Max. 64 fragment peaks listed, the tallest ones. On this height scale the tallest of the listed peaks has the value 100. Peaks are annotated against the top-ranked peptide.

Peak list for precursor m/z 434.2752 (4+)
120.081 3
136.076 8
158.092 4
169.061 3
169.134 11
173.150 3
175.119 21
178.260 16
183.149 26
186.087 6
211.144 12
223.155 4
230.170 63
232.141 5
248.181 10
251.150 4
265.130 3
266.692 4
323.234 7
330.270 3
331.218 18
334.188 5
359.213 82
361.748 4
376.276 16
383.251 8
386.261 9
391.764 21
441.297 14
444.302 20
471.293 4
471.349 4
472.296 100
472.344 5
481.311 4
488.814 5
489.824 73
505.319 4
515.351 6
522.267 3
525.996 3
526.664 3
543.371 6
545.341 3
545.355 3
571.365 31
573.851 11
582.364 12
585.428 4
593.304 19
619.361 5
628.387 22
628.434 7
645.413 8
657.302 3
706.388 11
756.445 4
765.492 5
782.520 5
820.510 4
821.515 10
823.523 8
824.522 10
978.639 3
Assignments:
m/z 175.119: y1
m/z 266.692: y2(2+)
m/z 323.234: y3(2+)
m/z 782.520: y4
m/z 391.764: y4(2+)
m/z 441.297: y5(2+)
m/z 978.639: y6
m/z 489.824: y6(2+)
m/z 582.364: y8(2+)
m/z 359.213: b1
m/z 472.296: b2
m/z 571.365: b3
m/z 628.387: b4
m/z 756.445: b5
m/z 158.092: y1-NH3
m/z 515.351: y2-NH3
m/z 628.434: y3-NH3
m/z 765.492: y4-NH3
m/z 383.251: y4-NH3(2+)
m/z 481.311: y6-NH3(2+)
m/z 545.341: y7-NH3(2+)
m/z 573.851: y8-NH3(2+)
m/z 331.218: a1
m/z 444.302: a2
m/z 543.371: a3
m/z 186.087: internal GQ
m/z 223.155: internal HL-CO
m/z 251.150: internal HL
m/z 334.188: internal PVH
m/z 471.349: internal LK(+229.16)
m/z 230.170: cleaved tag
First choice: (+229.16)-ELVGQPVHLK(+229.16)R, 0.99
Formula: C73[13C]8H138N20[15N]2O19; Precursor error: -0.0 ppm; Intensity explained: 70%; Cleavages seen: 10 of 10; Observed mass: 1733.072 Da; Residues whose order the peaks leave open: none

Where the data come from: Species: Cricetulus griseus. The sample: tmt channels: CHO-K1-IgG cells, CHL-YN-IgG cells, lung tissue (triplicates); fraction: 12. Protease for the digest: trypsin. Acquisition: HCD on Orbitrap Fusion Lumos.